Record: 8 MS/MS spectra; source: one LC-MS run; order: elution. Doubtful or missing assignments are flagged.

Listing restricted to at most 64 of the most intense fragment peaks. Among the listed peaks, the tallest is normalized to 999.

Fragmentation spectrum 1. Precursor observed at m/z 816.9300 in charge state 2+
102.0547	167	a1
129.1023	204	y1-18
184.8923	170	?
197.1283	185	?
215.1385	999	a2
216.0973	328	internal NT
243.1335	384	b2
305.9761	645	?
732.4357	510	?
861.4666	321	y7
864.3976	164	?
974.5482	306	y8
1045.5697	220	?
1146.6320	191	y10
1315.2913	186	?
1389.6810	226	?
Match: ELENTALELSQKEK isolated at M+1
Confidence: very likely, 85%
Explained intensity: 56% | Order not shown by the fragments: E1-L2, E3-N4, T5-A6, E8-K14

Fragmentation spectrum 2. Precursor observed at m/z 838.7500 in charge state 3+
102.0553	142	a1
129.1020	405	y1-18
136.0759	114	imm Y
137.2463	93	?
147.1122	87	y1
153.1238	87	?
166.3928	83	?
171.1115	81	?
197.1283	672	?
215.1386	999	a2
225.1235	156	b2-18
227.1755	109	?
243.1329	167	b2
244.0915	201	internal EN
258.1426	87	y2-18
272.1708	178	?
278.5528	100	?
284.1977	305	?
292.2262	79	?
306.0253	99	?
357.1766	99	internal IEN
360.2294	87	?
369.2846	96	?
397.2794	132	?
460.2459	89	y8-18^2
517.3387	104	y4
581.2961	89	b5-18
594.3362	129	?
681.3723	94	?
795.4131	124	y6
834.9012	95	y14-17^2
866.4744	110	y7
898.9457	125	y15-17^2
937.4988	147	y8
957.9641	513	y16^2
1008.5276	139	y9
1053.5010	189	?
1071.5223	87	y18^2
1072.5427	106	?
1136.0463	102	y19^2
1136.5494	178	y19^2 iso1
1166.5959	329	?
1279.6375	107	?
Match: EIENLTQQYEEKAAAYDKLEK isolated at M+1
Confidence: very likely, 85%
Not ruled out: EIEN[Deamidated]LTQQYEEKAAAYDKLEK [long shot, 5%]
Deamidation and a 13C precursor both add about 1 Da.
Explained intensity: 58% | Order not shown by the fragments: E1-I2, N4-L5, T6-K12, Y16-D17, K18-E20

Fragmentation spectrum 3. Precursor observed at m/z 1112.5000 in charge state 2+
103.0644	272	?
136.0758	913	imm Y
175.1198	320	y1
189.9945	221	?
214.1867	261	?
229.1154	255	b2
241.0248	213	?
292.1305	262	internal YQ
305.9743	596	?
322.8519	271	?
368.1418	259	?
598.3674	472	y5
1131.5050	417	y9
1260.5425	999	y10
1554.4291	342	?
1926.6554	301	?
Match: DLYQEWKEC[Carbamidomethyl]EEDNPVIR isolated at M+1
Confidence: likely, 70%
Not ruled out: DLYQ[Deamidated]EWKEC[Carbamidomethyl]EEDNPVIR [long shot, 20%]
Deamidation and a 13C precursor both add about 1 Da.

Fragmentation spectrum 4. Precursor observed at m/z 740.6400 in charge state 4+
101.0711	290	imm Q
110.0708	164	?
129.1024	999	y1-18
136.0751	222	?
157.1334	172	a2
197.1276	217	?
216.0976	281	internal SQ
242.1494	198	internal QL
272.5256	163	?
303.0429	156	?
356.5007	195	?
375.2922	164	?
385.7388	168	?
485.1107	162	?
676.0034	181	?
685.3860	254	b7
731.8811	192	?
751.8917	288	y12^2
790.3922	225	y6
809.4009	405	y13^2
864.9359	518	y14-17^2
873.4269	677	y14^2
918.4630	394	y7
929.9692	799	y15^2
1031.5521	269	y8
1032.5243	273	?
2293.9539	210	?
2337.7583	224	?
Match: LAKDVASLSSQLQDTQELLQEETRQK isolated at M+1
Confidence: very likely, 85%
Explained intensity: 68% | Order not shown by the fragments: L1-S7, L8-Q11, T15-L18, E21-K26

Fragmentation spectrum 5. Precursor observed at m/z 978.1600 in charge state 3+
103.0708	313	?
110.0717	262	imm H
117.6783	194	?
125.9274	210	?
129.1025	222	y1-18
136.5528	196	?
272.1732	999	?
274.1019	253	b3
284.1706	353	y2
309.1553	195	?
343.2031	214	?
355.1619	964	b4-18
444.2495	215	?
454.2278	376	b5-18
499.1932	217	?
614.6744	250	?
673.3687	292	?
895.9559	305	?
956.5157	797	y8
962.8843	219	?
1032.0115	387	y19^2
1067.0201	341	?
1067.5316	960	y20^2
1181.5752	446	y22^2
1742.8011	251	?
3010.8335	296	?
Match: EGSVVVDLAAEAGGN[Deamidated]FETTKPGELYIHK
Confidence: long shot, 25%

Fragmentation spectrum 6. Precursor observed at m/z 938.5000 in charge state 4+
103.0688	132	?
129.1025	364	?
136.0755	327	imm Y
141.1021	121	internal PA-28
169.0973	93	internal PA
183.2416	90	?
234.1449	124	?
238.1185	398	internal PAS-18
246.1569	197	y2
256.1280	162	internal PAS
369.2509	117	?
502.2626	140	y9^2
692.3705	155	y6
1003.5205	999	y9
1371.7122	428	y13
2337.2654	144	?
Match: VKVLPTYDASKVTASGPGLSSYGVPASLPVDFAIDAR isolated at M+2
Confidence: toss-up, 60%

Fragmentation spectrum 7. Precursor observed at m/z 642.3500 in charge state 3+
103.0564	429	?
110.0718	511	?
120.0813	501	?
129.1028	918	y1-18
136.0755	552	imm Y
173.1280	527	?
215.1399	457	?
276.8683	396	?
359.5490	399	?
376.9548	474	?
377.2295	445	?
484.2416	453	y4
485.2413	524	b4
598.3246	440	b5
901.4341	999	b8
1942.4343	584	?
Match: NRDVLSTDILTLVYSSK isolated at M+1
Confidence: very likely, 90%
Explained intensity: 45% | Order not shown by the fragments: N1-V4, S6-D8, I9-V13, Y14-K17

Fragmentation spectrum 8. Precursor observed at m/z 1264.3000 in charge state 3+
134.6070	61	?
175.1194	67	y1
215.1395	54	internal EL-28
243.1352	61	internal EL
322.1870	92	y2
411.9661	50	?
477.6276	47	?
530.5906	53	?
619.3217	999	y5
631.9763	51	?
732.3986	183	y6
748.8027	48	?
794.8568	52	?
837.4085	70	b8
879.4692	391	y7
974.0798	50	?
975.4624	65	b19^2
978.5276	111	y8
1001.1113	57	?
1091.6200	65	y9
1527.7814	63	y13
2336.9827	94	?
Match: SSIM[Oxidation]AFAIGNKGADQAELEEIAFDSSLVFIPAEFR isolated at M+1
Confidence: very likely, 85%
Explained intensity: 80% | Order not shown by the fragments: S1-I8, G9-E19, E20-A22, F23-S26, P31-E33

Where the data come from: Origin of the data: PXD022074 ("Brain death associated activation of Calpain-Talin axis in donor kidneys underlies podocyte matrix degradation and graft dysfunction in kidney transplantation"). Material from Homo sapiens was analysed. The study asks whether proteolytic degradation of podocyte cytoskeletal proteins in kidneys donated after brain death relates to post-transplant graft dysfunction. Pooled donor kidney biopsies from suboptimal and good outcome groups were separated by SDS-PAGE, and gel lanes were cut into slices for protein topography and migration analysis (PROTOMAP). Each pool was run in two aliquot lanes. Sample conditions: run type: fraction series; material: kidney cortex biopsy, pooled; fraction: gel slice 04. Protein digestion was performed with trypsin. The peptides were measured on Q Exactive HF.